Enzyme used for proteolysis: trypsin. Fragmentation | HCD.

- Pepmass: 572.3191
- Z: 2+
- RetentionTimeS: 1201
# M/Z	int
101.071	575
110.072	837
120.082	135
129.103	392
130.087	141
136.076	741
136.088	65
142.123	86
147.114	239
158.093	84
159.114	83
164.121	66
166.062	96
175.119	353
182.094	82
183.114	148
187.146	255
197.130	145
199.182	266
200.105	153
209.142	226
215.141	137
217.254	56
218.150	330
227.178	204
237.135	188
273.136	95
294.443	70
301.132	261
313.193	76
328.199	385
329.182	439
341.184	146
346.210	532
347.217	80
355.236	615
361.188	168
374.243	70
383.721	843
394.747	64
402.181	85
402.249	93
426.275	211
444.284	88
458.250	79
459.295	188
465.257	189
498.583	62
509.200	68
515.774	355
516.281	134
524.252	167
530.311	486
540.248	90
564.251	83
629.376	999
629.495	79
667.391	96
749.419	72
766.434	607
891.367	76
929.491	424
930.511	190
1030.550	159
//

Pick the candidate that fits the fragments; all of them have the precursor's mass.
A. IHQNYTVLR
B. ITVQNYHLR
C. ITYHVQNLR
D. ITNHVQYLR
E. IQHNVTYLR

Select C (ITYHVQNLR). The b and y ions that match come to 3 for A, 6 for B, 11 for C, 7 for D and 3 for E.

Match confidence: 0.99
Fragment annotation: 101.071 = imm(Q); 110.072 = imm(H); 136.076 = imm(Y); 158.093 = y(1)-NH3; 175.119 = y(1); 187.146 = a(2); 197.130 = b(2)-H2O; 209.142 = internal HV-CO; 215.141 = b(2); 237.135 = internal HV; 273.136 = internal YH-CO; 301.132 = internal YH; 383.721 = y(6)++; 402.181 = internal TYH; 402.249 = y(3); 465.257 = y(7)++; 515.774 = y(8)++; 530.311 = y(4); 629.376 = y(5); 749.419 = y(6)-NH3; 766.434 = y(6); 929.491 = y(7); 1030.550 = y(8)